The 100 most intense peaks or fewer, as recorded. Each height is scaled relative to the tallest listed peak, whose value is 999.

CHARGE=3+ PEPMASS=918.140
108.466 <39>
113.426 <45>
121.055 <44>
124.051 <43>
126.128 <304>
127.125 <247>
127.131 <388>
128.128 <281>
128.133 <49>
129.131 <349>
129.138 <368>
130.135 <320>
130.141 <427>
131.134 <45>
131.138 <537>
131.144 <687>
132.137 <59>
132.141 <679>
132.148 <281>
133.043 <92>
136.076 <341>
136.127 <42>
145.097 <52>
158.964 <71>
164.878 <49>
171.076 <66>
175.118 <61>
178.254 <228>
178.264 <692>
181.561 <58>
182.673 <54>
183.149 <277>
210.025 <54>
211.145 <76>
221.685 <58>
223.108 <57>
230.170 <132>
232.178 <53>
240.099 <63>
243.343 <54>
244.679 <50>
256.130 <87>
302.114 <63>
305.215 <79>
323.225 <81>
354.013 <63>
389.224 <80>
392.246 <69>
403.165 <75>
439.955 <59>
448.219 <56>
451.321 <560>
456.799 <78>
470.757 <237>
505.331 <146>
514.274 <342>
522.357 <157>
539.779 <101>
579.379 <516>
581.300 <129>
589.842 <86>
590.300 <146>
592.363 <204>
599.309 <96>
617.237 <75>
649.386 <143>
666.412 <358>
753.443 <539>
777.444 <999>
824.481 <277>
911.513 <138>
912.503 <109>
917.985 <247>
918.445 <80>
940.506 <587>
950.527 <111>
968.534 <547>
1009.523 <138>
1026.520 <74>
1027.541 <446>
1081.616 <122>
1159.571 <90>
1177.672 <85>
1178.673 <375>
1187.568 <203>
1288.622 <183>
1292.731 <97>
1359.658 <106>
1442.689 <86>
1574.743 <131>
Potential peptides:
1. [TMTpro]-SLSGQYSC[Carbamidomethyl]TATNPIGSASSGAK[TMTpro] (99%)
Share of listed intensity explained: 74%
Taxon: Mus musculus
Order not shown by the fragments: T11-N12
Peak labels: 126.128 (reporter), 127.125 (reporter), 127.131 (reporter), 128.128 (reporter), 128.133 (reporter), 129.131 (reporter), 129.138 (reporter), 130.135 (reporter), 130.141 (reporter), 131.134 (reporter), 131.138 (reporter), 131.144 (reporter), 132.137 (reporter), 132.141 (reporter), 132.148 (reporter), 133.043 (C(cam) immonium), 136.076 (Y immonium), 183.149 (internal PI-CO), 211.145 (internal PI), 305.215 (tag ion), 392.246 (b1), 451.321 (y1), 505.331 (b2), 522.357 (y2), 579.379 (y3), 589.842 (y10²⁺), 592.363 (b3), 649.386 (b4), 666.412 (y4), 753.443 (y5), 777.444 (b5), 824.481 (y6), 911.513 (y7), 940.506 (b6), 950.527 (y8-H2O), 968.534 (y8), 1009.523 (b7-H2O), 1027.541 (b7), 1081.616 (y9), 1159.571 (a8), 1178.673 (y10), 1187.568 (b8), 1288.622 (b9), 1359.658 (b10), 1442.689 (b11-H2O), 1574.743 (b12)

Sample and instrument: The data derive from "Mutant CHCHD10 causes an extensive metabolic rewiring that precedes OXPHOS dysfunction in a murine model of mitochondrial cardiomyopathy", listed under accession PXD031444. Origin (species): Mus musculus. Recorded for this sample: material: heart. The proteins were cleaved with trypsin. Spectra from Orbitrap Fusion Lumos, fragmentation method HCD.